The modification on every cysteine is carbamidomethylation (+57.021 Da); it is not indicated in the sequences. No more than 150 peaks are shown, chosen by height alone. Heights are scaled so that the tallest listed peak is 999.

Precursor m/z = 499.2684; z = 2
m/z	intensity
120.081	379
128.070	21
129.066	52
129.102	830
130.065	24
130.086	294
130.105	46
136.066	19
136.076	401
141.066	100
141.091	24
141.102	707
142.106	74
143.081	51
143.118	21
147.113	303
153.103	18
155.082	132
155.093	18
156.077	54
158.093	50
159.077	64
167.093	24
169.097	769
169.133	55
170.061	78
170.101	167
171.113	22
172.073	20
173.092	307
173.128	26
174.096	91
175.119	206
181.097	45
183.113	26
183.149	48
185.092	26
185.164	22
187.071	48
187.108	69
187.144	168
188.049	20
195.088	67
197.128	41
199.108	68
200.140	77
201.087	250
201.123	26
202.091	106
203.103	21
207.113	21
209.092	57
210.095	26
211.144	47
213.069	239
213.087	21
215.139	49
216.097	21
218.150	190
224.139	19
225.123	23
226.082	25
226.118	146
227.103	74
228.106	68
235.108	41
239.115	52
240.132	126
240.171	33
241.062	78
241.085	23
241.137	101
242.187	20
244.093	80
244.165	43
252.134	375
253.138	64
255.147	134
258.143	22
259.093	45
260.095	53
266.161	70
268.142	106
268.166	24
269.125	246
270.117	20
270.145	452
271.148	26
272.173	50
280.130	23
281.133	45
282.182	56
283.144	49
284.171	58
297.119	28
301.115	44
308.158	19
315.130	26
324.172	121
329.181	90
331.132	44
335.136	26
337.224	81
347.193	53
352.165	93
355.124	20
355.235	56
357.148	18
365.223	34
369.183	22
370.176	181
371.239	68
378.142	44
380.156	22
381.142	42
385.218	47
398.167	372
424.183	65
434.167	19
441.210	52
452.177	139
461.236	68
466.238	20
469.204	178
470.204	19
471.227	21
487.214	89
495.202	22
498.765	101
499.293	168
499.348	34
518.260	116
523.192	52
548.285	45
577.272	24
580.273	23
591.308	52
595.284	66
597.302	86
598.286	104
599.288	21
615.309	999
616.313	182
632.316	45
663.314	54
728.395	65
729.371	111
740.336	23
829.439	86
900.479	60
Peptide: PATLPGNEAK
Probability correct: 0.99
Molecular formula: C43H72N12O15; Calculated mass: 996.5240 Da; Precursor error: -1.8 ppm; Matched intensity: 49%; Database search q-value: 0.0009; Observed mass: 996.522 Da
Peak annotations: 129.102 = y(1)-H2O, 130.086 = y(1)-NH3, 130.105 = y(1)-H2O iso1, 141.102 = a(2), 142.106 = a(2) iso1, 147.113 = y(1), 169.097 = b(2), 170.101 = b(2) iso1, 200.140 = y(2)-H2O, 201.123 = y(2)-NH3, 218.150 = y(2), 252.134 = b(3)-H2O, 253.138 = b(3)-H2O iso1, 268.166 = int LPG, 269.125 = int PGN, 270.145 = b(3), 271.148 = b(3) iso1, 297.119 = int NEA-H2O, 301.115 = int GNE, 308.158 = y(6)^2+, 315.130 = int NEA, 329.181 = y(3)-H2O, 347.193 = y(3), 398.167 = int PGNE, 461.236 = y(4), 469.204 = int PGNEA, 470.204 = int PGNEA iso1, 518.260 = y(5), 597.302 = y(6)-H2O, 598.286 = y(6)-NH3, 599.288 = y(6)-NH3 iso1, 615.309 = y(6), 616.313 = y(6) iso1, 728.395 = y(7), 829.439 = y(8), 900.479 = y(9)

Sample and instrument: Species: Treponema denticola ATCC 35405. The sample: strain: ATCC 35405. Proteolysis: trypsin. The instrument in this experiment was Q Exactive.